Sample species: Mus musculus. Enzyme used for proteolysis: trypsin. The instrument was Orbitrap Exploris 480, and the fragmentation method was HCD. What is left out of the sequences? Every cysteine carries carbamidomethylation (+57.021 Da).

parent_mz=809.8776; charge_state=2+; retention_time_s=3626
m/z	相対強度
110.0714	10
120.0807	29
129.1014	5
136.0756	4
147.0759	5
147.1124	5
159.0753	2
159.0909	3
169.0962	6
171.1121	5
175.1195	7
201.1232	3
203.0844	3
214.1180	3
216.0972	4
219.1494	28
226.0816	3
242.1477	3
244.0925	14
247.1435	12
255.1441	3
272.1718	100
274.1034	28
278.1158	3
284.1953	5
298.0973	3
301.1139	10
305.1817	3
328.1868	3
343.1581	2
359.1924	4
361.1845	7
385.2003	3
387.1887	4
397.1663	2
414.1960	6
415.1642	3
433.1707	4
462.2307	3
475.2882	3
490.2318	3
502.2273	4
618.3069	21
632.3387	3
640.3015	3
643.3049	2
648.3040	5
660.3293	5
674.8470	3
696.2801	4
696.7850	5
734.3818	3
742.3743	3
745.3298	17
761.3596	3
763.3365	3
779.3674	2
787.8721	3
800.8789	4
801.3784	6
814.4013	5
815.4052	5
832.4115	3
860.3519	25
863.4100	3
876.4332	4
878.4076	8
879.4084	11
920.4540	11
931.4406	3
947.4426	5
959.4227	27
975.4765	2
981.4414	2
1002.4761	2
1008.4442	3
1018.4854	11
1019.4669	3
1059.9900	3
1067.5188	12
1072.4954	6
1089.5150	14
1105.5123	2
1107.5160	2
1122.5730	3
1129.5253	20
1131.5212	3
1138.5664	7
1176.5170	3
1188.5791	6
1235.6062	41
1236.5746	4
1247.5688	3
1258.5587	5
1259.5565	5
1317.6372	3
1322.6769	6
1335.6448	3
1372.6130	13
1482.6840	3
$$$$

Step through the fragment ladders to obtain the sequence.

Neutral mass 1617.741 Da (precursor m/z 809.8776, 2+).

From a start of water plus a proton (19.018), the y ions read from the C-terminal end:
y1 175.1195: +156.1017 = R
y2 272.1718: +97.0523 = P
y4 502.2273: +230.0555 = maybe D + D
y6 745.3298: +243.1025 = a gap that may be D + K, or D + Q, or E + N, or G + W (this step gives no order)
y7 860.3519: +115.0221 = D
y8 959.4227: +99.0708 = V
y9 1072.4954: +113.0727 = L/I
y10 1129.5253: +57.0299 = G
y11 1258.5587: +129.0334 = E
y12 1372.6130: +114.0543 = N
MH+ minus the last y ion: 246.13 = a gap that may be F + V (this step gives no order)

The b ladder begins at 1.007 (a proton) and is read from the N-terminus:
b2 247.1435: +246.1362 = a gap that may be F + V (this step gives no order)
b3 361.1845: +114.0410 = N
b4 490.2318: +129.0473 = E
b6 660.3293: +170.0975 = a gap that may be A + V, or G + L/I (this step gives no order)
b ion 931.4406: +271.1113 = a gap that may be D + R (this step gives no order)

From b 931.4406, y 745.3298 and the neutral mass: 57.02 = G
From b 931.4406, y 502.2273 and the neutral mass: 186.09 = W

That gives [gap 246.1362]NEGLVDGW[gap 230.0555]PR; these steps do not settle the rest. L = Leu or Ile.

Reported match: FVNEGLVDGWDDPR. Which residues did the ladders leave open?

Gap 246.1362 -> FV (246.137)
Gap 230.0555 -> DD (230.054)
Whole peptide: calculated 1617.742 Da, measured 1617.741.

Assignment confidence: 99%
Ion assignments: {"120.0807": "immonium F", "159.0909": "immonium W", "171.1121": "int(GL)", "175.1195": "y1", "214.1180": "int(VN)", "216.0972": "int(NE-CO)", "219.1494": "a2", "226.0816": "int(NE-H2O)", "244.0925": "int(NE)", "247.1435": "b2", "255.1441": "y2-NH3", "272.1718": "y2", "301.1139": "int(NEG)", "328.1868": "int(LVD)", "343.1581": "int(VNE)", "361.1845": "b3", "414.1960": "int(NEGL)", "462.2307": "a4", "490.2318": "b4", "502.2273": "y4", "632.3387": "a6", "643.3049": "b6-NH3", "660.3293": "b6", "742.3743": "b7-NH3", "745.3298": "y6", "800.8789": "parent-H2O^2+", "801.3784": "parent-NH3^2+", "860.3519": "y7", "931.4406": "b9", "959.4227": "y8", "1072.4954": "y9", "1129.5253": "y10", "1258.5587": "y11", "1259.5565": "y11 iso1", "1372.6130": "y12"}